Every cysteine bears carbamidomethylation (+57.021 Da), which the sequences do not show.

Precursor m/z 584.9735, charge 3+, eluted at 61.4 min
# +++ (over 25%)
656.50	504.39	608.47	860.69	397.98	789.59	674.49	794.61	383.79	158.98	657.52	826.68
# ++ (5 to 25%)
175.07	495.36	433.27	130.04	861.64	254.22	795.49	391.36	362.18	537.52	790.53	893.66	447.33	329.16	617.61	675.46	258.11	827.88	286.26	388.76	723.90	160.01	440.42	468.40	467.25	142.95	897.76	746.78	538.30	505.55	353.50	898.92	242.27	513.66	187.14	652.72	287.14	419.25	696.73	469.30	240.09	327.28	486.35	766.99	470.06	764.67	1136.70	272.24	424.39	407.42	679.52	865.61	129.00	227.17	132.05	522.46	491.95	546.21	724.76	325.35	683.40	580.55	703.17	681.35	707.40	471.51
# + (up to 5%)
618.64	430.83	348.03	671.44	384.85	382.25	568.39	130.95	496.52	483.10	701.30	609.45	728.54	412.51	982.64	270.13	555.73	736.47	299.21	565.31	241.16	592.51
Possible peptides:
1. APRDPAWVADGIISER, 0.99
Mods: none
Formula: C77H121N23O24
Calculated mass: 1751.8955 Da
Mass error: +1.8 ppm
Matched intensity: 51%
Bond coverage: 11 of 15
Measured neutral mass: 1751.899 Da
Fragment matches:
  286.26 y2-H2O+
  325.35 b3+
  391.36 y3+
  397.98 b7++
  430.83 y8++
  440.42 b4+
  447.33 b8++
  483.10 b9++
  504.39 y4+
  505.55 y4+ isotope
  537.52 b5+
  608.47 b6+
  609.45 b6+ isotope
  617.61 y5+
  618.64 y5+ isotope
  656.50 y6-H2O+
  674.49 y6+
  675.46 y6+ isotope
  789.59 y7+
  790.53 y7+ isotope
  794.61 b7+
  795.49 b7+ isotope
  860.69 y8+
  861.64 y8+ isotope
  893.66 b8+
  1136.70 b11+

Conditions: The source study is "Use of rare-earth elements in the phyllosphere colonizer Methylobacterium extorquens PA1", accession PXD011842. Source species: Methylorubrum extorquens PA1. Recorded for this sample: strain: PA1; material: bacterial cells. Proteolysis: trypsin. Fragmentation: HCD; instrument: Orbitrap Fusion. Expect fragment mass errors of up to 0.5 m/z.